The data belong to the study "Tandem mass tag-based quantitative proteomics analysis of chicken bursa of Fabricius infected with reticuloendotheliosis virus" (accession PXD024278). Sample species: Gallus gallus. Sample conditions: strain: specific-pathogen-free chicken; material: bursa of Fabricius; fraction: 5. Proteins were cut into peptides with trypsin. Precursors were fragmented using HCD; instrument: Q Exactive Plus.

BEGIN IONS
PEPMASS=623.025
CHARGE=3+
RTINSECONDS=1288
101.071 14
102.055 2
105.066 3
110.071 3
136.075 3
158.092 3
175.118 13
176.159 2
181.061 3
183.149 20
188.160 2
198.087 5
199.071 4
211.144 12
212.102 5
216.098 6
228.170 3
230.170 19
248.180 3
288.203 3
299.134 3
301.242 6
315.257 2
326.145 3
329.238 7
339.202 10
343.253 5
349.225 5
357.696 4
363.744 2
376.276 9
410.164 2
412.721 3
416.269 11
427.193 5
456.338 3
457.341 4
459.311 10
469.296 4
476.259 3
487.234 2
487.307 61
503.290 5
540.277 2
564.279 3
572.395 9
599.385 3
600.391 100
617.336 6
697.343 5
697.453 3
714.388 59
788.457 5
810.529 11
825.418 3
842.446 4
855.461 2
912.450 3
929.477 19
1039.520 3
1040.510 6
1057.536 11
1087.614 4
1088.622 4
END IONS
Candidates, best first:
  (+229.16)-VSAIPIQSQPNSQIR (0.99)
Elemental formula: C78[13C]4H140N23[15N]O25
Monoisotopic mass: 1866.0526 Da
Share of listed intensity explained: 83%
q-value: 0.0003
Source protein: Death-inducer obliterator 1 (DIDO1, A0A8V0ZVZ7)
Residues whose order the peaks leave open: P5-I6, S12-Q13
Labelled peaks: 101.071 = imm(Q) | 158.092 = y1-NH3 | 175.118 = y1 | 183.149 = internal-IP-CO | 198.087 = internal-QS-H2O | 211.144 = internal-IP | 212.102 = internal-PN | 216.098 = internal-QS | 230.170 = whole tag | 288.203 = y2 | 299.134 = internal-PNS | 301.242 = a1 | 329.238 = b1 | 339.202 = internal-PIQ | 357.696 = y6 2+ | 412.721 = y7-H2O 2+ | 416.269 = b2 | 427.193 = internal-SQPN | 459.311 = a3 | 469.296 = b3-H2O | 487.307 = b3 | 503.290 = y4 | 540.277 = internal-PNSQI | 572.395 = a4 | 600.391 = b4 | 617.336 = y5 | 714.388 = y6 | 810.529 = b6 | 825.418 = y7-NH3 | 842.446 = y7 | 912.450 = y8-NH3 | 929.477 = y8 | 1039.520 = y9-H2O | 1040.510 = y9-NH3 | 1057.536 = y9